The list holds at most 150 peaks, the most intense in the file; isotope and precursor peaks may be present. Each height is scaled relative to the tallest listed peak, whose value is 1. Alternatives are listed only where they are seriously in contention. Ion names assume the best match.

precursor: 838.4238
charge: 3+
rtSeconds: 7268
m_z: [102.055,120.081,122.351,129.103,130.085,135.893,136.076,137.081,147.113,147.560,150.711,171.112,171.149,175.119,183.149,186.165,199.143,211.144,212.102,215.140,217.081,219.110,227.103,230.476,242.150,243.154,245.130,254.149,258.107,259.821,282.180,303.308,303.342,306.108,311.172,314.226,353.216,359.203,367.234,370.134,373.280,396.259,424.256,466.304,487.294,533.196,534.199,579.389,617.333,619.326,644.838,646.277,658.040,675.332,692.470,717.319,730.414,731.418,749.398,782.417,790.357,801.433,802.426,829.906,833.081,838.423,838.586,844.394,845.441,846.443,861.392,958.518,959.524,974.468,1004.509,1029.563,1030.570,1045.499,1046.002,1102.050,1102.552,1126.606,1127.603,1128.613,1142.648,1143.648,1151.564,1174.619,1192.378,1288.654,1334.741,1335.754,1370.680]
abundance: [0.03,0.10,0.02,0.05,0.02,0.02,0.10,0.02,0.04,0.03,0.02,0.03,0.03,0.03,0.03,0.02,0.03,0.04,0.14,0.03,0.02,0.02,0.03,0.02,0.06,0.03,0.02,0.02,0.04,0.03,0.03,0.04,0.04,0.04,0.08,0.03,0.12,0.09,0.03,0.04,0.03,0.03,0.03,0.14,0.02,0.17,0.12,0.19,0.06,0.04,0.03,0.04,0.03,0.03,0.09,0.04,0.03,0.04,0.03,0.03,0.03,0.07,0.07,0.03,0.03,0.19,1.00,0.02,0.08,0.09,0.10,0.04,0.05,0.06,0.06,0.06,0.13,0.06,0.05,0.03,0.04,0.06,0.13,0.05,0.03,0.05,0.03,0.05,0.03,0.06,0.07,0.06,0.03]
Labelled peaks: 175.12 [y1] | 359.20 [y3] | 487.29 [y4] | 731.42 [y6] | 1004.51 [y9] | 1174.62 [y11] | 1288.65 [y12] | 644.84 [y12(2+)] | 1045.50 [y19(2+)] | 1102.05 [y20(2+)] | 1151.56 [y21(2+)] | 212.10 [b2] | 311.17 [b3] | 424.26 [b4] | 749.40 [y14-17(2+)] | 396.26 [a4] | 838.42 [precursor(3+)] | 102.06 [Imm-E] | 1046.00 [y19(2+) iso1] | 1102.55 [y20(2+) iso1]
Candidate: PNVLSDDEELLNGLGSEIMKPSR, 90%
PTMs: none | Theoretical neutral mass: 2512.2479 Da | Backbone bonds with an ion: 10 of 22 | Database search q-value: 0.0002 | Neutral mass: 2512.250 Da | Order taken from the database: P1-N2, S5-L11, G13-L14, G15-E17, I18-M19, P21-S22

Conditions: Digestion of the proteins employed trypsin. The peptide ions were fragmented by HCD.